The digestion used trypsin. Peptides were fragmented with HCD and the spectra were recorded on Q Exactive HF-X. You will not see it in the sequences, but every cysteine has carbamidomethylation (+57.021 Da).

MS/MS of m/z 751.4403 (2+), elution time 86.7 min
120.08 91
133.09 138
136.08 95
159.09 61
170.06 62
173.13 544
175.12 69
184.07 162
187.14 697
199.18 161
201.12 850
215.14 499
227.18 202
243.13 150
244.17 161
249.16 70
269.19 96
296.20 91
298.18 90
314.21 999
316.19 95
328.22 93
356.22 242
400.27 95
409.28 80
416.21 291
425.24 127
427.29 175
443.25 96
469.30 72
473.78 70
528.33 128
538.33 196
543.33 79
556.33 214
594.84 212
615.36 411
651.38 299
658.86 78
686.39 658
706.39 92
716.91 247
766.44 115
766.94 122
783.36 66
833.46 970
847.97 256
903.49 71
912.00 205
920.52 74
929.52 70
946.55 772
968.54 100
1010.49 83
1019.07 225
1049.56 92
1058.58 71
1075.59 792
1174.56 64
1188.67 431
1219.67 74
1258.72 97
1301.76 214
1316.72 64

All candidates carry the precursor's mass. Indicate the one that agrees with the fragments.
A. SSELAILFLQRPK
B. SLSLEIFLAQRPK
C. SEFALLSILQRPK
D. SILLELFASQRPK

Best fit: D

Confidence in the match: very high, 99%
Assigned peaks:
120.08: F immonium
173.13: a_2
199.18: int IL-CO
201.12: b_2
215.14: int LE-CO
227.18: int IL
243.13: int LE
244.17: y_2
296.20: b_3-H2O
314.21: b_3
356.22: int LLE
400.27: y_3
409.28: b_4-H2O
427.29: b_4
469.30: int ILLE
473.78: y_8++
528.33: y_4
556.33: b_5
594.84: y_10++
615.36: y_5
651.38: y_11++
686.39: y_6
833.46: y_7
929.52: y_8-NH3
946.55: y_8
1075.59: y_9
1188.67: y_10
1258.72: b_11
1301.76: y_11